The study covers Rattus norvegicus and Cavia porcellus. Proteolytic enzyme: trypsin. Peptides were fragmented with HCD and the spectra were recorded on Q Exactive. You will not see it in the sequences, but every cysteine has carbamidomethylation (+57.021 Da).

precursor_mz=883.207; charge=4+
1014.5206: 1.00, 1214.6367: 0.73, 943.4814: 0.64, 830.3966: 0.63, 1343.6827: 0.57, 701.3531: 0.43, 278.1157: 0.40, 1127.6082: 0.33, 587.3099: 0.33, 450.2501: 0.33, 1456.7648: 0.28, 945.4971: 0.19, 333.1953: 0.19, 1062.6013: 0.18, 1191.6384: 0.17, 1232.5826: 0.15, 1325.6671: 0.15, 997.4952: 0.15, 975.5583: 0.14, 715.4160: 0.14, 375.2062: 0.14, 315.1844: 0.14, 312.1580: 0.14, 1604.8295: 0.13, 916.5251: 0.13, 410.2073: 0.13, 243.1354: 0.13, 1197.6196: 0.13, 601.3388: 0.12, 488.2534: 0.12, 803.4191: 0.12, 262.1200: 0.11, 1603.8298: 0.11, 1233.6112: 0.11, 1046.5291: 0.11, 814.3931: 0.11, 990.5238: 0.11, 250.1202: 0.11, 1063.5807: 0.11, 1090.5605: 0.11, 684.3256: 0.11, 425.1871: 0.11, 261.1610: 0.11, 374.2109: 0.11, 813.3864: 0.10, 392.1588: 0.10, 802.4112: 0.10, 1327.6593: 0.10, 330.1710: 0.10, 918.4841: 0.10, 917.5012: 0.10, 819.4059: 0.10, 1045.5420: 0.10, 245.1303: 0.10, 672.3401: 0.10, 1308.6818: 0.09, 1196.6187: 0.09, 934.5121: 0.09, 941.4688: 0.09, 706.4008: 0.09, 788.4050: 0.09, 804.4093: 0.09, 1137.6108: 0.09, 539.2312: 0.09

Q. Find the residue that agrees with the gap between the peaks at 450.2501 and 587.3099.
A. The match is histidine (H): gap 137.0598, residue mass 137.0589.

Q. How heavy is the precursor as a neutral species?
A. 3528.799 Da; that is (m/z − 1.00728) times 4.

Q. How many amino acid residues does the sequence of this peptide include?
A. It contains 31 residues.

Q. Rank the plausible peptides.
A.
1. GKFPLYNLGFGNNLNYNFLESLALENHGFAR: near certain

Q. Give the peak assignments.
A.
y4: 450.2501
y5: 587.3099
y6: 701.3531
y7: 830.3966
y8: 943.4814
y9: 1014.5206
y10: 1127.6082
y11: 1214.6367
y12: 1343.6827
y12(2+): 672.3401
y13: 1456.7648
y14: 1603.8298
y14(2+): 802.4112
b3: 333.1953
b6: 706.4008
b10: 1137.6108
b12: 1308.6818
b28(3+): 1046.5291
y6-NH3: 684.3256
y9-NH3: 997.4952
y11-H2O: 1196.6187
y11-NH3: 1197.6196
y12-H2O: 1325.6671
y18-H2O(2+): 1045.5420
b3-H2O: 315.1844
b7-NH3: 803.4191
int LE: 243.1354
int FP: 245.1303
int YN-CO: 250.1202
int FL: 261.1610
int NF: 262.1200
int YN: 278.1157
int LES-H2O: 312.1580
int LES: 330.1710
int PLY: 374.2109
int NFL: 375.2062
int NYN: 392.1588
int YNF: 425.1871
int PLYN: 488.2534
int NYNF: 539.2312
int PLYNL: 601.3388
y14 isotope: 1604.8295
Apparently also in the isolation window: KTEPATGFIDGDLIESFLDISRPK, 3+, precursor 883.81. Ions: y6 715.4160, y9 1062.6013, y10 1191.6384, b12 1232.5826